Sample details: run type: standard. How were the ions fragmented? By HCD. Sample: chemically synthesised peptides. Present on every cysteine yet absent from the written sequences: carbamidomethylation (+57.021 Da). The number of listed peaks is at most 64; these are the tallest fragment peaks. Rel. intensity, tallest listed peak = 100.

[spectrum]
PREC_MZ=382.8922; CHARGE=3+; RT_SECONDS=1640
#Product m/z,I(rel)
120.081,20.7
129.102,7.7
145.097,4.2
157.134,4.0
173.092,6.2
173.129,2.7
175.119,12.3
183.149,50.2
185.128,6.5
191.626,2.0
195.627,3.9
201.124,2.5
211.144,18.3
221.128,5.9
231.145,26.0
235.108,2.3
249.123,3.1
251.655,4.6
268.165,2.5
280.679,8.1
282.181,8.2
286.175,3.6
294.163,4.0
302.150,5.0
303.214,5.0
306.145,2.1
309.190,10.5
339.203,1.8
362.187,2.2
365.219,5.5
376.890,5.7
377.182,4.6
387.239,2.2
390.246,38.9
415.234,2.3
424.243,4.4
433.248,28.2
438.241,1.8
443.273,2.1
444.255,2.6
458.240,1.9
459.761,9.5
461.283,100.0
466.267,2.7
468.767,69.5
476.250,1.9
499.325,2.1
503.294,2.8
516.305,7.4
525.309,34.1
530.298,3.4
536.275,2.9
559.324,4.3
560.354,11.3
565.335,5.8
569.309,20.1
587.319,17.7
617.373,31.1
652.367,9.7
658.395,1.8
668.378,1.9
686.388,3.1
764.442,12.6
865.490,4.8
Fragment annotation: 120.08: immonium F, 145.10: AT-CO internal, 157.13: LA-CO internal, 173.09: AT internal, 175.12: y1, 183.15: a2, 185.13: LA internal, 195.63: y3^2+, 211.14: b2, 221.13: TF-CO internal, 231.15: y4^2+, 249.12: TF internal, 268.17: LAT-H2O internal, 280.68: y5^2+, 282.18: b3, 286.18: LAT internal, 303.21: y2, 306.15: TFG internal, 309.19: y6^2+, 365.22: b4-H2O, 376.89: parent-H2O^3+, 377.18: ATFG internal, 390.25: y3, 424.24: y8-H2O^2+, 433.25: y8^2+, 443.27: y4-H2O, 444.26: y4-NH3, 459.76: y9-H2O^2+, 461.28: y4, 468.77: y9^2+, 516.31: y10-H2O^2+, 525.31: y10^2+, 530.30: b5, 559.32: a6, 560.35: y5, 569.31: b6-H2O, 587.32: b6, 617.37: y6, 658.40: a7, 668.38: b7-H2O, 686.39: b7, 764.44: y7, 865.49: y8
Peptide: PLATFGVASKR
Confidence: very strong
Precursor error: -0.8 ppm
Measured neutral mass: 1145.655 Da